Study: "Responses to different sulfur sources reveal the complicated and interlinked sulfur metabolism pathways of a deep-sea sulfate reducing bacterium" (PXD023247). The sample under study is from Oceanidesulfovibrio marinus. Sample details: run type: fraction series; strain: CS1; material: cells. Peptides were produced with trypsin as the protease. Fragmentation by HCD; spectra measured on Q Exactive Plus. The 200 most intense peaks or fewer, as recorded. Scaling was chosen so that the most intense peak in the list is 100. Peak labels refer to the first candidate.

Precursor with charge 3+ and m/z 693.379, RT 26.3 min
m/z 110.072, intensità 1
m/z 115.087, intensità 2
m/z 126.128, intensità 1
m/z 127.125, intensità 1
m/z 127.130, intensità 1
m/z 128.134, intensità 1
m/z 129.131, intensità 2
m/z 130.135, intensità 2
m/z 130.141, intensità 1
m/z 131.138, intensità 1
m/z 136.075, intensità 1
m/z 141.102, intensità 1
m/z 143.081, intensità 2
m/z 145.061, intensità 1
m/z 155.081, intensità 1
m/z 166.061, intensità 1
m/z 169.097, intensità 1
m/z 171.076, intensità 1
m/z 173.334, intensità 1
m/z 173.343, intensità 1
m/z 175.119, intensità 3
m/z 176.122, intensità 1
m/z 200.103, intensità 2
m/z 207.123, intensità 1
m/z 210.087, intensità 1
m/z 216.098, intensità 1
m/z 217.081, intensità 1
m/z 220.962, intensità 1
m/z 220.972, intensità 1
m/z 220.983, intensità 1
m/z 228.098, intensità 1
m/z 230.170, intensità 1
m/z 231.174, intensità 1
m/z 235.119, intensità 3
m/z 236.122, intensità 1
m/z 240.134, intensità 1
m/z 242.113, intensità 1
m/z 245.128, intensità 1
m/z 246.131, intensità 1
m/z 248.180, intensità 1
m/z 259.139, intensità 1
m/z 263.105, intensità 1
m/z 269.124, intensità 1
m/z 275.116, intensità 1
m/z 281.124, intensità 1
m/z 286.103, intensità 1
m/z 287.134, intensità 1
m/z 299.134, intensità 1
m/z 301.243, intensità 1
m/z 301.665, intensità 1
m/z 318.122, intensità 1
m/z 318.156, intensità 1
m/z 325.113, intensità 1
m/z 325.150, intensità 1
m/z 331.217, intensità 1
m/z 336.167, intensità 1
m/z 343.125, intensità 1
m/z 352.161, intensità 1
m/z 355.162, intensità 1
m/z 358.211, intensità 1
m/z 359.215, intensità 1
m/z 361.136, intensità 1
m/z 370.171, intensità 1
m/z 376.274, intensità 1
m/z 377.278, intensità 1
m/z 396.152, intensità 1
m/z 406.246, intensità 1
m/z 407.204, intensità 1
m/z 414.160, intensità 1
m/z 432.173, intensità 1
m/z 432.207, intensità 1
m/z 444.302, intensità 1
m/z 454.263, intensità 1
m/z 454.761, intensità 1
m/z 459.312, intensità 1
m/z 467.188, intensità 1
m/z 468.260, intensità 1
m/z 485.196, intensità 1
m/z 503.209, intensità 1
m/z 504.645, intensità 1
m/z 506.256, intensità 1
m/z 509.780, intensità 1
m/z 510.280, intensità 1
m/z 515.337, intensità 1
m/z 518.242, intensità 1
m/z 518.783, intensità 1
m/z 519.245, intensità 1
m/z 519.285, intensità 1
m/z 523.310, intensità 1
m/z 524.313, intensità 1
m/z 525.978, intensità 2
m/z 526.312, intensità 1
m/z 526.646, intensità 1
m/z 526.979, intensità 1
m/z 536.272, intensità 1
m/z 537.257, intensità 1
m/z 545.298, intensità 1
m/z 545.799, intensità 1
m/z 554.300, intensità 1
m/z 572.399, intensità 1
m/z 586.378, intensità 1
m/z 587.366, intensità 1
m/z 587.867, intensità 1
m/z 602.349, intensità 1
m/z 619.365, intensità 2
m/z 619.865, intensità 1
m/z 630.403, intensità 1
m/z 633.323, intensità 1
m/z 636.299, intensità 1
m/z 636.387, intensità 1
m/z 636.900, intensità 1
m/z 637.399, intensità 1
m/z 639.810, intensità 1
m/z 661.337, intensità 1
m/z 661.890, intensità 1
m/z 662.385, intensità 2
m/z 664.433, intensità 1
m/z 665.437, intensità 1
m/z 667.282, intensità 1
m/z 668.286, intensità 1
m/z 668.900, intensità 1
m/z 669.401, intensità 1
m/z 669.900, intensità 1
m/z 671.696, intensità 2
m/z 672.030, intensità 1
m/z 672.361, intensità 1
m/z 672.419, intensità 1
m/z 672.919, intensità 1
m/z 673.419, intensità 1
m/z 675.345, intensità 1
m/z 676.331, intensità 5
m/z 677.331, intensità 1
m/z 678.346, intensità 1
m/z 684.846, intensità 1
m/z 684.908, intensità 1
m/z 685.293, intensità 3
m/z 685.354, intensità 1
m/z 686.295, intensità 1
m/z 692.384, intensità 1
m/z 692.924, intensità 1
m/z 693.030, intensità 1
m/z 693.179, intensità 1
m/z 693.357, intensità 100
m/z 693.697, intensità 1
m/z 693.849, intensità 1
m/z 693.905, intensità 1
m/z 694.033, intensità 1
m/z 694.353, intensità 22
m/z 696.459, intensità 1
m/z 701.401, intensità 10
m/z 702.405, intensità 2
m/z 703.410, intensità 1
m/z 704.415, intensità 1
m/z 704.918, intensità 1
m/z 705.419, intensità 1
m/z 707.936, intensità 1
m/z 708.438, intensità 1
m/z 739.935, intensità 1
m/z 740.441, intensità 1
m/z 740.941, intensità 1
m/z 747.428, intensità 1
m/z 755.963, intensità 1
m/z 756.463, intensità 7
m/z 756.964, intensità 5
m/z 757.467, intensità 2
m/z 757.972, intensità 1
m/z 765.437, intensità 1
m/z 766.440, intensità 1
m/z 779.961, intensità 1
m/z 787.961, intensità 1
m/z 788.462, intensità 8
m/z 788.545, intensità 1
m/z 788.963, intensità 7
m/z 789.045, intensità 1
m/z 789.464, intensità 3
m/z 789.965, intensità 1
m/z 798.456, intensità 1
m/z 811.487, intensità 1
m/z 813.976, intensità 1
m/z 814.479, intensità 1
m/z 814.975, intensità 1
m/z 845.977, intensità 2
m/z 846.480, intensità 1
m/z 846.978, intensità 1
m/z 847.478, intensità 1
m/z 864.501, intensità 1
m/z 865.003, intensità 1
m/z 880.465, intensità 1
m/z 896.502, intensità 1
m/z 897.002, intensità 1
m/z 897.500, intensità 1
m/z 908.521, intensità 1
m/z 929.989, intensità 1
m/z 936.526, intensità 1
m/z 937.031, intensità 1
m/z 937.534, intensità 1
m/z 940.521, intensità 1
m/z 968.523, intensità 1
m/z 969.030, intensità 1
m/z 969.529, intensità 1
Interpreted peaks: 376.274 y1, 523.310 y2, 765.437 y4, 880.465 y5, 619.365 y6(2+), 668.900 y7(2+), 704.415 y8(2+), 739.935 y9(2+), 788.462 y10(2+), 845.977 y11(2+), 896.502 y12(2+), 968.523 y14(2+), 143.081 b2, 200.103 b3, 287.134 b4, 503.209 b6, 459.312 y2-CH4SO, 572.399 y3-CH4SO, 747.428 y4-H2O, 587.366 y6-CH4SO(2+), 636.900 y7-CH4SO(2+), 672.419 y8-CH4SO(2+), 707.936 y9-CH4SO(2+), 756.463 y10-CH4SO(2+), 813.976 y11-CH4SO(2+), 864.501 y12-CH4SO(2+), 936.526 y14-CH4SO(2+), 269.124 b4-H2O, 370.171 b5-H2O, 485.196 b6-H2O, 115.087 a2, 259.139 a4, 216.098 int. AGS, 240.134 int. PAA, 355.162 int. DPAA, 361.136 int. GSTD, 696.459 int. PAAVK(tmt), 701.401 int. VK(tmt)DE, 811.487 int. PAAVK(tmt)D, 230.170 tag ion, 126.128 reporter ion, 127.125 reporter ion, 127.130 reporter ion, 128.134 reporter ion, 129.131 reporter ion, 130.135 reporter ion, 130.141 reporter ion, 131.138 reporter ion, 231.174 tag ion+i, 377.278 y1+i, 524.313 y2+i, 587.867 y6-CH4SO(2+)+i, 619.865 y6(2+)+i, 637.399 y7-CH4SO(2+)+i, 669.401 y7(2+)+i, 669.900 y7(2+)+2i, 672.919 y8-CH4SO(2+)+i, 673.419 y8-CH4SO(2+)+2i, 702.405 int. VK(tmt)DE+i, 703.410 int. VK(tmt)DE+2i, 704.918 y8(2+)+i, 705.419 y8(2+)+2i, 708.438 y9-CH4SO(2+)+i, 740.441 y9(2+)+i, 740.941 y9(2+)+2i, 756.964 y10-CH4SO(2+)+i, 757.467 y10-CH4SO(2+)+2i, 757.972 y10-CH4SO(2+)+3i, 766.440 y4+i, 788.963 y10(2+)+i, 789.464 y10(2+)+2i, 789.965 y10(2+)+3i, 814.479 y11-CH4SO(2+)+i, 814.975 y11-CH4SO(2+)+2i, 846.480 y11(2+)+i, 846.978 y11(2+)+2i, 847.478 y11(2+)+3i, 865.003 y12-CH4SO(2+)+i, 897.002 y12(2+)+i, 897.500 y12(2+)+2i, 937.031 y14-CH4SO(2+)+i, 937.534 y14-CH4SO(2+)+2i, 969.030 y14(2+)+i, 969.529 y14(2+)+2i
Hits:
* AAGSTDPAAVK(tmt)DEIM(ox)K(tmt) (99%)
Molecular formula: C83[13C]8H154N20[15N]2O30S
Theoretical neutral mass: 2077.1131 Da
Bonds covered: 13 of 15
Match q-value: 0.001
Species: Oceanidesulfovibrio marinus
Order not shown by the fragments: E13-I14